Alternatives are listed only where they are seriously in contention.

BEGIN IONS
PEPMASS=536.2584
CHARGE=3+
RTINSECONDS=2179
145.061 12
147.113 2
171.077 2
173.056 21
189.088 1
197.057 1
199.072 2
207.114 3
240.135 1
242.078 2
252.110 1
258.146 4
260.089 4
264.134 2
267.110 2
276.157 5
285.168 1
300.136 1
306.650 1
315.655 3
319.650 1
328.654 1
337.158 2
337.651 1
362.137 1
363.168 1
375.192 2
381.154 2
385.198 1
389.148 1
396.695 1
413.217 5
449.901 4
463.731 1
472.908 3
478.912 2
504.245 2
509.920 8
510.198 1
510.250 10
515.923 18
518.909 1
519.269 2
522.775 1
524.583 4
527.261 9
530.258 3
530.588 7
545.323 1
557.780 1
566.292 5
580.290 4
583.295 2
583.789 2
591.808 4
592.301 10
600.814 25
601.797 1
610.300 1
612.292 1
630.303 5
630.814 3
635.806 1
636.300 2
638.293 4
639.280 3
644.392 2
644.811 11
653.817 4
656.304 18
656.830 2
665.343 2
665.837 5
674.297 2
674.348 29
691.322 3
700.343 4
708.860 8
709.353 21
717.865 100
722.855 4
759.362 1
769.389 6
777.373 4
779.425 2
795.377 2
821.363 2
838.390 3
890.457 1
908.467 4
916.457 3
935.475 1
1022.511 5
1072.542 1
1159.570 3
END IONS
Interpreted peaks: 147.113 [y1], 276.157 [y2], 413.217 [y3], 207.114 [y3++], 527.261 [y4], 264.134 [y4++], 656.304 [y5], 328.654 [y5++], 769.389 [y6], 385.198 [y6++], 916.457 [y7], 600.814 [y9++], 674.348 [y10++], 449.901 [y10+++], 717.865 [y11++], 478.912 [y11+++], 173.056 [b1], 260.089 [b2], 691.322 [b5], 838.390 [b6], 258.146 [y2-H2O], 638.293 [y5-H2O], 639.280 [y5-NH3], 319.650 [y5-H2O++], 591.808 [y9-H2O++], 592.301 [y9-NH3++], 665.343 [y10-H2O++], 665.837 [y10-NH3++], 708.860 [y11-H2O++], 709.353 [y11-NH3++], 242.078 [b2-H2O], 389.148 [b3-H2O], 674.297 [b5-NH3], 337.158 [b5-H2O++], 337.651 [b5-NH3++], 821.363 [b6-NH3], 145.061 [a1], 530.258 [precursor-H2O+++], 530.588 [precursor-NH3+++], 252.110 [internal-NH], 267.110 [internal-HE], 285.168 [internal-QR], 363.168 [internal-SFQ], 381.154 [internal-ENH], 504.245 [internal-FLEN], 510.198 [internal-ENHE], 519.269 [internal-SFQR], 545.323 [internal-QRFL]
Best hit: [Carbamyl]-ESFQRFLENHEK, 0.90
Modified residues: carbamylation on the N-terminus
Elemental formula: C70H103N21O23
Calculated mass: 1605.7536 Da
Explained intensity: 71%
Cleavages seen: 10 of 11
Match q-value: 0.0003
Precursor neutral mass: 1605.753 Da

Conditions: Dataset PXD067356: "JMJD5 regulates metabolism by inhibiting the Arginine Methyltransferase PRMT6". The study's record names Homo sapiens and Mus musculus. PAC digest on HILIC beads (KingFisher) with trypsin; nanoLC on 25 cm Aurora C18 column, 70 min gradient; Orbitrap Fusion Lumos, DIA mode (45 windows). The sample: genotype: JMJD5 catalytically dead mutant. The protein sample was treated with trypsin for digestion. Precursors were fragmented using HCD; instrument: Orbitrap Fusion Lumos.